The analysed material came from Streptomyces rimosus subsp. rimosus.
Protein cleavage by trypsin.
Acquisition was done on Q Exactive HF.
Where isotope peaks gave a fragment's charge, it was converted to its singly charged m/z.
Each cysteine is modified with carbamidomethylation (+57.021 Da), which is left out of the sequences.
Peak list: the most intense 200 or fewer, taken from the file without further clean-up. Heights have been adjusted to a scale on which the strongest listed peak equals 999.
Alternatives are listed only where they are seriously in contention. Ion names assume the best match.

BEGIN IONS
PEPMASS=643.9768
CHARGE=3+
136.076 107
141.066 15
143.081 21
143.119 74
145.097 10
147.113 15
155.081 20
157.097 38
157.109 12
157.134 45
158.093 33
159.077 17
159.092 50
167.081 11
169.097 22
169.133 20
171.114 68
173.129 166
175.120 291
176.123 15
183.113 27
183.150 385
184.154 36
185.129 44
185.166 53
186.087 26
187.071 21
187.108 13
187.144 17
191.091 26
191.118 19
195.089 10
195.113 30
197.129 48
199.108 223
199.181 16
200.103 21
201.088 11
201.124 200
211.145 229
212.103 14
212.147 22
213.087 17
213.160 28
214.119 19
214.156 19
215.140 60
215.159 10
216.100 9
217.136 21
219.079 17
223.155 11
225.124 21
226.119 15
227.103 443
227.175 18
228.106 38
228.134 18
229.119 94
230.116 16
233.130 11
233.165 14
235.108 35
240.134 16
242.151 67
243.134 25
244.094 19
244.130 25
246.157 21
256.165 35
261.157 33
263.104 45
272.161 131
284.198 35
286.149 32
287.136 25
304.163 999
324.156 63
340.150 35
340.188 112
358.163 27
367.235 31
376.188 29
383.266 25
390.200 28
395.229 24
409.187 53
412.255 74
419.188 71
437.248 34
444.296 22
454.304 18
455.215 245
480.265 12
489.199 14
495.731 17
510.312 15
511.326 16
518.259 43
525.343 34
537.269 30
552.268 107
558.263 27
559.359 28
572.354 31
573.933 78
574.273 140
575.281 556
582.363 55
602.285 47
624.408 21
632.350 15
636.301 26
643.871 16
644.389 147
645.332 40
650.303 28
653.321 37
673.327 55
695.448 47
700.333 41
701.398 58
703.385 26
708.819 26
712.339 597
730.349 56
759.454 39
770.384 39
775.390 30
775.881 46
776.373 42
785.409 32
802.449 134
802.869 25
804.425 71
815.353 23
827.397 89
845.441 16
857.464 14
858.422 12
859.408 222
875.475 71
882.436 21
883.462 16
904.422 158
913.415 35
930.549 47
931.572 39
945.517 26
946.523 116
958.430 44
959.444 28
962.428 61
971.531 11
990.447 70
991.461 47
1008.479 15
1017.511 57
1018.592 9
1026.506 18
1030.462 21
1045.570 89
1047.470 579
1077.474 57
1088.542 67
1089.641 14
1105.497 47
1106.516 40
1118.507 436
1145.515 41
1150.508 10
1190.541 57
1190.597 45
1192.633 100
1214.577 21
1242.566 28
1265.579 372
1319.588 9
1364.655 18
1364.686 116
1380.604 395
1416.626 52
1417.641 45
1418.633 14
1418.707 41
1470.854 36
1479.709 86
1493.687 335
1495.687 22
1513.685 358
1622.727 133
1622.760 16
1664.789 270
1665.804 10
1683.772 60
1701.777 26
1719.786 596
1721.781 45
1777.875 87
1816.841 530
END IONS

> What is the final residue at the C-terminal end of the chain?
R, arginine.

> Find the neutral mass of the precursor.
Subtract 1.00728 from the m/z and multiply the result by 3: 1928.909 Da.

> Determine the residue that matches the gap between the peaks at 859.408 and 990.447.
The gap comes to 131.039. The residue that fits is methionine (M), residue mass 131.040.

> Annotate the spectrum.
* 175.120 = y1 +R
* 304.163 = y2 +E
* 419.188 = y3 +D
* 518.259 = y4 +V
* 575.281 = y5 +G
* 712.339 = y6 +H
* 859.408 = y7 +F
* 990.447 = y8 +M
* 495.731 = y8(2+)
* 1047.470 = y9 +G
* 1118.507 = y10 +A
* 1265.579 = y11 +F
* 1380.604 = y12 +D
* 1493.687 = y13 +L
* 1622.727 = y14 +E
* 1719.786 = y15 +P
* 573.933 = y15(3+)
* 1816.841 = y16 +P
* 211.145 = b2 +LP
* 883.462 = b8
* 157.109 = y1-18
* 158.093 = y1-17
* 286.149 = y2-18
* 287.136 = y2-17
* 802.869 = y14-18(2+)
* 1701.777 = y15-18
* 183.150 = a2
* 157.097 = internal-GV
* 195.089 = internal-HG
* 195.113 = internal-PP
* 199.108 = internal-PE-28
* 201.124 = internal-LD-28
* 215.140 = internal-EL-28
* 225.124 = internal-EL-18
* 227.103 = internal-PE
* 229.119 = internal-LD
* 235.108 = internal-DF-28
* 243.134 = internal-EL
* 263.104 = internal-DF
* 324.156 = internal-PPE
* 340.150 = internal-ELD-18
* 340.188 = internal-PEL
* 358.163 = internal-ELD
* 376.188 = internal-LDF
* 409.187 = internal-HGVD
* 455.215 = internal-PELD
* 552.268 = internal-PPELD
* 602.285 = internal-PELDF
* 176.123 = y1 M+1
* 184.154 = a2 M+1
* 212.147 = b2 M+1
* 228.106 = internal-PE M+1
* 574.273 = y15(3+) M+1

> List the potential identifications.
LPPELDFAGMFHGVDER 99%